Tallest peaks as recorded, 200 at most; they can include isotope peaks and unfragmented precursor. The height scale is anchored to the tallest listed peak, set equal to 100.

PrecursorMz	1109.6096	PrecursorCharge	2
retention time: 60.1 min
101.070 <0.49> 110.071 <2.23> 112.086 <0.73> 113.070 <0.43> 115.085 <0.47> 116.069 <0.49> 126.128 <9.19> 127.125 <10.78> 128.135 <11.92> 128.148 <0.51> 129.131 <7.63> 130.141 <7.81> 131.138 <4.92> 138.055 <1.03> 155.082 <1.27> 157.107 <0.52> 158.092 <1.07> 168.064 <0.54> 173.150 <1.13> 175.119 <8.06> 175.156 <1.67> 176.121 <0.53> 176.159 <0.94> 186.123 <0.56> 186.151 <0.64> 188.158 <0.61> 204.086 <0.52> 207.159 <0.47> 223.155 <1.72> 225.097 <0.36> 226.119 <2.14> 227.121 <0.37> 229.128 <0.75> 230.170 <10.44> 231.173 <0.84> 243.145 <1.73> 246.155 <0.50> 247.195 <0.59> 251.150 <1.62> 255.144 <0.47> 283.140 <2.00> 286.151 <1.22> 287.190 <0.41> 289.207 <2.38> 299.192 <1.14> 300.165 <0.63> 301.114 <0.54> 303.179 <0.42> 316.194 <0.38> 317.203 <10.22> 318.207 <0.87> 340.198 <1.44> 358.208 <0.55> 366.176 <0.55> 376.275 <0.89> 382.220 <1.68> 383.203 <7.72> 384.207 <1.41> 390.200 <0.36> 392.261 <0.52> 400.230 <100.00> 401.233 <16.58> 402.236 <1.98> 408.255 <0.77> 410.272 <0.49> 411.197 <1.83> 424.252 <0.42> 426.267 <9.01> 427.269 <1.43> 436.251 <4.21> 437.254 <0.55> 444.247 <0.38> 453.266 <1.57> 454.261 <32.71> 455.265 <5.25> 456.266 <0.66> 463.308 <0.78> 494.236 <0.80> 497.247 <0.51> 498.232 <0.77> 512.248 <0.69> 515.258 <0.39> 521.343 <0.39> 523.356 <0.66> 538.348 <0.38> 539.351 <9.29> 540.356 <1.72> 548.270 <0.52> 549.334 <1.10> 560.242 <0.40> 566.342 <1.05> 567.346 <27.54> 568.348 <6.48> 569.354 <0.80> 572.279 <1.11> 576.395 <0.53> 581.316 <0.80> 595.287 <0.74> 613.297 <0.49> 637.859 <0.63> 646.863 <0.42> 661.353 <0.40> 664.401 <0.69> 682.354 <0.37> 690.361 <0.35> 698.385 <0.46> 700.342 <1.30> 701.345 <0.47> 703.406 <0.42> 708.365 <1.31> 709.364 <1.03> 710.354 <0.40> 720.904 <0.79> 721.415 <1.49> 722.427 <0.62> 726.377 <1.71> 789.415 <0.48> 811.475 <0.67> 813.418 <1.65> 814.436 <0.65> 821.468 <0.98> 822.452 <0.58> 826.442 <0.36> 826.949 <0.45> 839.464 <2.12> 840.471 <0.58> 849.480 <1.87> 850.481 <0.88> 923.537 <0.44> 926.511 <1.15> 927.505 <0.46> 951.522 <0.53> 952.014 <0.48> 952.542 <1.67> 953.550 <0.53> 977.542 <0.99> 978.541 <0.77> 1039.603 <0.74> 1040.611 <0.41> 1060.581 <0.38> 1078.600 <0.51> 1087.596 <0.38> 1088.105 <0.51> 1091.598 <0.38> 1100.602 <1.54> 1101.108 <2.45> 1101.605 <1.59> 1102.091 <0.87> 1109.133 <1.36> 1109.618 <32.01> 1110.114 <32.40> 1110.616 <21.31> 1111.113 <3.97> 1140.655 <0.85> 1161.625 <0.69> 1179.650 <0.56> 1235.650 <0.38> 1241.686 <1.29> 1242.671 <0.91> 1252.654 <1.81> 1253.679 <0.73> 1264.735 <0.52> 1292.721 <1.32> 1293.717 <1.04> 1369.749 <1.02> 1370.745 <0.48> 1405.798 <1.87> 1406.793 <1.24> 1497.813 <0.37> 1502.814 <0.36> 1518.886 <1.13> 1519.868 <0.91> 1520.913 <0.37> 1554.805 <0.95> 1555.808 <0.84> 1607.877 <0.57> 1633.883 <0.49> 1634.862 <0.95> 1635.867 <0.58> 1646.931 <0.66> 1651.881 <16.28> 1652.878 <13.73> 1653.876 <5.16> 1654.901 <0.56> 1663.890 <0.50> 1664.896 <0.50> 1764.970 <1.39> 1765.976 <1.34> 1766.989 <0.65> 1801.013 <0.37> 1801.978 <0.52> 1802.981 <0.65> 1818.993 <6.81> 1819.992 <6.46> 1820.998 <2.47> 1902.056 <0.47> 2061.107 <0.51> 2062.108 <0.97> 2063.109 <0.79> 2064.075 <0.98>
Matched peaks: y4 at 400.23; b2 at 454.26; p²⁺+i at 1110.11; p²⁺ at 1109.62; b3 at 567.35; p²⁺+2i at 1110.62; y4+i at 401.23; y16 at 1651.88; y16+i at 1652.88; reporter ion at 128.14; reporter ion at 127.13; tag ion at 230.17; b1 at 317.20; a3 at 539.35; reporter ion at 126.13; a2 at 426.27; y1 at 175.12; reporter ion at 130.14; y4-NH3 at 383.20; reporter ion at 129.13; b15 at 1818.99; b3+i at 568.35; b15+i at 1819.99; b2+i at 455.27; y16+2i at 1653.88; reporter ion at 131.14; b2-H2O at 436.25; p²⁺+3i at 1111.11; b15+2i at 1821.00; p-NH3²⁺ at 1101.11; a1 at 289.21; H immonium at 110.07; PGA internal at 226.12; PGQ internal at 283.14; y4+2i at 402.24; b6 at 849.48; b11 at 1405.80; PGQQ internal at 411.20; a3+i at 540.36; HL-CO internal at 223.16; y4-H2O at 382.22; y8 at 813.42; HL internal at 251.15; p-NH3²⁺+i at 1101.61; p-H2O²⁺ at 1100.60; b5 at 721.42; a2+i at 427.27; y4-NH3+i at 384.21; y17 at 1764.97; y17+i at 1765.98; b10 at 1292.72; y7 at 700.34; y12 at 1241.69; PG internal at 155.08; b11+i at 1406.79; y3-NH3 at 286.15; y9 at 926.51; b12 at 1518.89; y6 at 572.28; b3-H2O at 549.33; y1-NH3 at 158.09; b10+i at 1293.72; y13 at 1369.75; b7 at 977.54; y16-NH3 at 1634.86; b6+i at 850.48; b1+i at 318.21; tag ion+i at 231.17; b3+2i at 569.35; b9-H2O²⁺ at 581.32; b7+i at 978.54; y5-NH3 at 498.23; y2-NH3 at 229.13; R-NH3 immonium at 112.09; PGQQT internal at 512.25; b9-H2O at 1161.63; b4 at 664.40; b13 at 1646.93; b2+2i at 456.27; y17+2i at 1766.99; b15-NH3+i at 1802.98; b10-H2O²⁺ at 637.86; y16-NH3+i at 1635.87; b2-H2O+i at 437.25; QGD internal at 301.11; y18²⁺ at 951.52; y1+i at 176.12; b15-NH3 at 1801.98; y1-H2O at 157.11; y5-H2O at 497.25; y2 at 246.16; Q immonium at 101.07; PGQQTT internal at 613.30; y13+i at 1370.75; y7+i at 701.35; y16²⁺+i at 826.95; b11²⁺ at 703.41; b10²⁺ at 646.86; y3 at 303.18; y5 at 515.26; QTTL internal at 444.25; b8-H2O at 1060.58; PGA internal+i at 227.12; y14 at 1497.81; y16²⁺ at 826.44
Top candidate: [TMT6plex]-SHLPGQQTTLIIQGDPGAR (0.99)
Modified residues: a TMT 6/10/11-plex tag on the N-terminus
Formula: C93[13C]4H161N28[15N]O30
Calculated mass: 2217.2069 Da
Matched intensity: 88%
Bond coverage: 16 of 18
From protein: Complement C3 (C3, A0A8C0NYP3)
Species: Canis lupus
Residues whose order the peaks leave open: T8-L10

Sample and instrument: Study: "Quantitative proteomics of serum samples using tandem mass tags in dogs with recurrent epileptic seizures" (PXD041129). Origin (species): Canis lupus. Serum proteomes of dogs were compared across four groups: healthy controls, idiopathic epilepsy with antiepileptic medication, idiopathic epilepsy without medication, and structural epilepsy. Samples were labeled with TMT six-plex and pooled with an internal standard. The sample: material: serum. Cleaved with trypsin. Note that the instrument was Q Exactive.